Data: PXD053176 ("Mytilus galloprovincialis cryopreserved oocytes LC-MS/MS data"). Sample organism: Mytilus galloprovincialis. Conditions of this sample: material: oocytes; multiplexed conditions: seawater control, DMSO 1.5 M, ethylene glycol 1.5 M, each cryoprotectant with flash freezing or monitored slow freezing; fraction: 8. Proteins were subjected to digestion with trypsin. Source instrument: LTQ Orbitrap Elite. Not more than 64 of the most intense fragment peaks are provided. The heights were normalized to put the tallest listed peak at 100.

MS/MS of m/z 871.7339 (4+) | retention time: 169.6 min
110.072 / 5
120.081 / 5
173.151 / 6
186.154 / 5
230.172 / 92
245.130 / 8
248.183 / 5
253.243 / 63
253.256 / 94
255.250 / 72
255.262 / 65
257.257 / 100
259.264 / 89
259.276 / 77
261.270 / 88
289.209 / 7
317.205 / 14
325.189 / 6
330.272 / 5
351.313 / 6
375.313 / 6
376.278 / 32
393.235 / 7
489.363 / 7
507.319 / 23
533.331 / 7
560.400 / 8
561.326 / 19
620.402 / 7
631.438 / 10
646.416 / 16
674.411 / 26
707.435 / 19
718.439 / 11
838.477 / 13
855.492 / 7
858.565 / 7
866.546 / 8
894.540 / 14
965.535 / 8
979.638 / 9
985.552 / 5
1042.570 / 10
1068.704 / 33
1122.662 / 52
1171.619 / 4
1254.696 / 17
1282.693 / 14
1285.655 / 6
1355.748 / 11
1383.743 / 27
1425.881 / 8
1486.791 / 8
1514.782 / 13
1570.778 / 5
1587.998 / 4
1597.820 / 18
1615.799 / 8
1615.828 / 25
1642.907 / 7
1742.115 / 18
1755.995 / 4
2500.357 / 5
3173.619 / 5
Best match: [+229.1629]-YK[+229.1629]GSIDC[+57.0215]TMTIIK[+229.1629]NEGFMSLMK[+229.1629]
Confidence: very high
Modifications: a TMT 6/10/11-plex tag on the N-terminus, a TMT 6/10/11-plex tag on K2, carbamidomethylation on C7, a TMT 6/10/11-plex tag on K13 and a TMT 6/10/11-plex tag on K22 | Calculated mass: 3482.8821 Da | Organism: Mytilus galloprovincialis | Observed mass: 3482.906 Da | Order not fixed by the main ion series: K2-D6
Fragment assignments:
110.072 / 5 unknown
120.081 / 5 F immonium
173.151 / 6 unknown
186.154 / 5 unknown
230.172 / 92 whole tag
245.130 / 8 unknown
248.183 / 5 unknown
253.243 / 63 unknown
253.256 / 94 unknown
255.250 / 72 unknown
255.262 / 65 unknown
257.257 / 100 unknown
259.264 / 89 unknown
259.276 / 77 unknown
261.270 / 88 unknown
289.209 / 7 unknown
317.205 / 14 unknown
325.189 / 6 unknown
330.272 / 5 unknown
351.313 / 6 unknown
375.313 / 6 unknown
376.278 / 32 y(1)
393.235 / 7 b(1)
489.363 / 7 unknown
507.319 / 23 y(2)
533.331 / 7 unknown
560.400 / 8 unknown
561.326 / 19 unknown
620.402 / 7 y(3)
631.438 / 10 unknown
646.416 / 16 unknown
674.411 / 26 unknown
707.435 / 19 y(4)
718.439 / 11 unknown
838.477 / 13 y(5)
855.492 / 7 unknown
858.565 / 7 unknown
866.546 / 8 unknown
894.540 / 14 unknown
965.535 / 8 unknown
979.638 / 9 unknown
985.552 / 5 y(6)
1042.570 / 10 y(7)
1068.704 / 33 unknown
1122.662 / 52 b(6)
1171.619 / 4 y(8)
1254.696 / 17 a(7)
1282.693 / 14 b(7)
1285.655 / 6 y(9)
1355.748 / 11 a(8)
1383.743 / 27 b(8)
1425.881 / 8 unknown
1486.791 / 8 a(9)
1514.782 / 13 b(9)
1570.778 / 5 unknown
1587.998 / 4 unknown
1597.820 / 18 b(10)-H2O
1615.799 / 8 unknown
1615.828 / 25 b(10)
1642.907 / 7 y(10)
1742.115 / 18 unknown
1755.995 / 4 y(11)
2500.357 / 5 unknown
3173.619 / 5 unknown
Likely co-fragmented peptide: [+229.1629]-SPFIPINIAAIK[+229.1629] (2+, m/z 871.56): 489.363 (y(2)), 560.400 (y(3)), 561.326 (b(3)), 631.438 (y(4)), 674.411 (b(4)), 858.565 (y(6)), 1068.704 (y(8))